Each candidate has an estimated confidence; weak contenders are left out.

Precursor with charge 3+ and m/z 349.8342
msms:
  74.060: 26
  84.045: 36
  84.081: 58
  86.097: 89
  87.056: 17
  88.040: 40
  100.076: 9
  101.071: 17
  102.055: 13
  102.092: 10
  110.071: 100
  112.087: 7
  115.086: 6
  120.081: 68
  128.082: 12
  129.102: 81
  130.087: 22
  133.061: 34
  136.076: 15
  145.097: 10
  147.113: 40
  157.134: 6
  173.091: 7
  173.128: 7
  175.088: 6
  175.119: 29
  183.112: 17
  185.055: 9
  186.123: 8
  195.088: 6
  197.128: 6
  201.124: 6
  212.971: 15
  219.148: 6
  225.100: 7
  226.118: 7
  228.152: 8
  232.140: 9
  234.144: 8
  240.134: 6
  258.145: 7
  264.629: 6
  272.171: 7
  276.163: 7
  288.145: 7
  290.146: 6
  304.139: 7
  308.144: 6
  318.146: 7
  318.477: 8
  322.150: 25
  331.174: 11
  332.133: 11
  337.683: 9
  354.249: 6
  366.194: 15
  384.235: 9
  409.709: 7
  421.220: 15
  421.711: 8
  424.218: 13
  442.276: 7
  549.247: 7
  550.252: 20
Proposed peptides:
#1 DNSGHIYNK | 0.95
Modified residues: none | Formula: C44H66N14O16 | Calculated mass: 1046.4781 Da | Precursor error: +2.5 ppm | Backbone bonds with an ion: 5 of 8 | Protein match: TMEM9 domain family member B (TMEM9B, F6RMD1) | Residues: 97-105 | Observed mass: 1046.481 Da | Order taken from the database: D1-N2, H5-I6, Y7-N8
Fragment matches: y1^2 = 74.060, imm. K-NH3 = 84.081, imm. L/I = 86.097, imm. N = 87.056, a1 = 88.040, imm. H = 110.071, y1-H2O = 129.102, y1-NH3 = 130.087, imm. Y = 136.076, y1 = 147.113, y5^2 = 337.683, y6^2 = 366.194, y7^2 = 409.709, y3 = 424.218

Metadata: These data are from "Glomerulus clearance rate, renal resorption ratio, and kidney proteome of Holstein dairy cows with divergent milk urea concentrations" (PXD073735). The sample is from Bos taurus. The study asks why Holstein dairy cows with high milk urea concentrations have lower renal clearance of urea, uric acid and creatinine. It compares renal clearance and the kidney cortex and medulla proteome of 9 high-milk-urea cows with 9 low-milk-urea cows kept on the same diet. The sample: strain: German Holstein; material: kidney cortex and medulla; medium: total mixed ration, 15% crude protein. The protease here was trypsin. Analysis was carried out on Q Exactive HF.